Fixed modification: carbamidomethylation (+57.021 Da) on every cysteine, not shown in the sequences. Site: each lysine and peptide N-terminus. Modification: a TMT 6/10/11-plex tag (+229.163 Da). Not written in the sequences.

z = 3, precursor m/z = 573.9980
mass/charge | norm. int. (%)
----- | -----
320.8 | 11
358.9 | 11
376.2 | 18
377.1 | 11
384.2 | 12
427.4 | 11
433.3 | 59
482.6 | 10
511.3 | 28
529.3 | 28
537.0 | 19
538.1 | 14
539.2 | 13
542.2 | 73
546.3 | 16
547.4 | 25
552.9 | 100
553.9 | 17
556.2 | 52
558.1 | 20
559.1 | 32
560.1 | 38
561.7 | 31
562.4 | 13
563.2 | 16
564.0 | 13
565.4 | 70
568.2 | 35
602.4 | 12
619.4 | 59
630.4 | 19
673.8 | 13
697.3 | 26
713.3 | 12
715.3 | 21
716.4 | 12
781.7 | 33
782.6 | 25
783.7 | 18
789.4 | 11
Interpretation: SHWILSHAVALTR, 0.65
Interpreted peaks: {"320.8": "b_3++", "384.2": "y_7++", "537.0": "b_7-H2O++", "559.1": "y_5", "568.2": "p-H2O+++", "630.4": "y_6"}

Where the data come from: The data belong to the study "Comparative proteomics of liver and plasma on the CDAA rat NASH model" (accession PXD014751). Species sampled: Rattus norvegicus. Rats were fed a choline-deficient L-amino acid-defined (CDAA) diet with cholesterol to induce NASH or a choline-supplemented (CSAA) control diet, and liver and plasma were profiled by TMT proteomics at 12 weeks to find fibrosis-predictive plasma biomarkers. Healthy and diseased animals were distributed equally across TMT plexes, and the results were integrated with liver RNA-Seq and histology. The protease used was trypsin. How were the spectra acquired? On Orbitrap Fusion Lumos, using CID. The fragment scans are low resolution (about ±0.5 m/z).